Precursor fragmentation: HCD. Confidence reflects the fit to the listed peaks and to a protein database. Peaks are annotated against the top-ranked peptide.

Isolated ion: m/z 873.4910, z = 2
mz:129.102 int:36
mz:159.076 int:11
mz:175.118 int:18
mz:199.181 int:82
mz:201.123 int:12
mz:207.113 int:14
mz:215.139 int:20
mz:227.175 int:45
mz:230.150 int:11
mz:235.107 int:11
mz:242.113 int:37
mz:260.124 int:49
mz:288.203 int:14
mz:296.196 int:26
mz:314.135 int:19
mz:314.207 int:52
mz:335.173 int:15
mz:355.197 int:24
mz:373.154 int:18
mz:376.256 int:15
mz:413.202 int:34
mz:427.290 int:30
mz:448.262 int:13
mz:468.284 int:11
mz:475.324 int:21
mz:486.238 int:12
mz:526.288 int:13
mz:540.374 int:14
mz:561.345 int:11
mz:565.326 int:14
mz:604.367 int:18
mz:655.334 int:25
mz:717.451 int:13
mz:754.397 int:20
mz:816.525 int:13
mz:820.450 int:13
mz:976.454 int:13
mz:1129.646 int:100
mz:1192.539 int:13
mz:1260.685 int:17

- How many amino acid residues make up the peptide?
  16 amino acid residues.

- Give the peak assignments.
  y3: 376.256
y4: 475.324
y5: 604.367
y6: 717.451
y7: 816.525
y10: 1129.646
y10²⁺: 565.326
y11: 1260.685
b2: 227.175
b3: 314.207
y1-H2O: 129.102
b3-H2O: 296.196
b5-H2O: 468.284
a2: 199.181
int(SA): 159.076
int(LS): 201.123
int(TK): 230.150
int(SAT-H2O): 242.113
int(SAT): 260.124
int(PTD): 314.135
int(PTDV): 413.202
int(PTDVL): 526.288
int(PTDVLE): 655.334

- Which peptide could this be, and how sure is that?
  LLSATMPTDVLEVTKK, 99%